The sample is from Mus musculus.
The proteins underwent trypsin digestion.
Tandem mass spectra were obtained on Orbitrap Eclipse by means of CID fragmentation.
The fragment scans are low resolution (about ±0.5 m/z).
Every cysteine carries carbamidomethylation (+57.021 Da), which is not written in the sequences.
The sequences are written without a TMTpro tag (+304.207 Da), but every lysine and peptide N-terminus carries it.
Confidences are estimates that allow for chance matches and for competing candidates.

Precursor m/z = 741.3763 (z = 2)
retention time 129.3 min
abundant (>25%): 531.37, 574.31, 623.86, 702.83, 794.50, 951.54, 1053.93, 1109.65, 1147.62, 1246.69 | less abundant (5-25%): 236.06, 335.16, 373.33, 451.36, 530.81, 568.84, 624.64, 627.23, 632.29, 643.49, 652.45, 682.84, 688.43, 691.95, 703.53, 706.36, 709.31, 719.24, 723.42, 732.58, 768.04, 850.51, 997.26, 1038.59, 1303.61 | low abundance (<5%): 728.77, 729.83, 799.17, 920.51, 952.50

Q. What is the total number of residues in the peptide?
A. Length: 10 residues.

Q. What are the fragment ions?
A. y2 +GC 236.06, y3 +V 335.16, y5 +PV 531.37, y6 +T 632.29, b4 850.51, b5 +T 951.54, b7 +PV 1147.62, b8 +V 1246.69, b9 +G 1303.61, parent-H2O++ 732.58, b5 isotope 952.50

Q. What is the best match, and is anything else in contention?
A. IWDMTPVVGC - 99%

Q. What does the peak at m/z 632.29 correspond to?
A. That peak, m/z 632.29, is y6: the last 6 residues (TPVVGC), charge 1+.

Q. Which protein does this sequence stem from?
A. WD repeat and FYVE domain-containing protein 1 (Wdfy1, E9Q4P1), residues 392 to 401.

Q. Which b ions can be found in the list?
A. b4, b5, b7, b8 and b9.